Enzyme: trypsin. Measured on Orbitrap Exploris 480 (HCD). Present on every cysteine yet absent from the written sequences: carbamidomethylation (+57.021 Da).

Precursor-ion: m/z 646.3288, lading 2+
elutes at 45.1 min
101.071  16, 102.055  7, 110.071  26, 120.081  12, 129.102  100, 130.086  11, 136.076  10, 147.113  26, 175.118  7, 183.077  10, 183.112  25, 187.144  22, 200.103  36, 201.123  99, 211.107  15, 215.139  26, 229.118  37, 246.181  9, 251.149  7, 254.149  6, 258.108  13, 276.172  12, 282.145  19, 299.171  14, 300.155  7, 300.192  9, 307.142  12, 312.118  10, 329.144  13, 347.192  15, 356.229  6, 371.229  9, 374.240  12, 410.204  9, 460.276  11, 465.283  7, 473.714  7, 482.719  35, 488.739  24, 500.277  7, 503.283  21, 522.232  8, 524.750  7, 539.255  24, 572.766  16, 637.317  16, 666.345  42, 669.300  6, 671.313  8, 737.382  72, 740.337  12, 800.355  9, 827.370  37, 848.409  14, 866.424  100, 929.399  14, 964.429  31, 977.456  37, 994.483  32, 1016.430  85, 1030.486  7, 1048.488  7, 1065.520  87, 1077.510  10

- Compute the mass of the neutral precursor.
  The calculation (m/z − 1.00728) × 2 returns 1290.643 Da.

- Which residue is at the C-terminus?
  K (lysine).

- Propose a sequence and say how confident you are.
  TLIHSAFSQCK
Confidence: high, 99%
Lower-ranked matches: none close

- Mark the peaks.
  imm(Q) (101.071); imm(H) (110.071); imm(F) (120.081); y1-18 (129.102); y1-17 (130.086); y1 (147.113); a2 (187.144); b2 (215.139); y2 (307.142); b4 (465.283); y8-18^2 (473.714); y8^2 (482.719); y4 (522.232); y9^2 (539.255); precursor-18^2 (637.317); y5 (669.300); y6 (740.337); y7 (827.370); y8 (964.429); y9 (1077.510)
Probably mixed in: EVAQEAYEQVK, charge 2, m/z 647.32; its peaks: b2 (229.118); y2 (246.181); b3 (300.155); y3 (374.240); y4 (503.283); y5 (666.345); y6 (737.382); y7 (866.424); y8 (994.483); y9 (1065.520)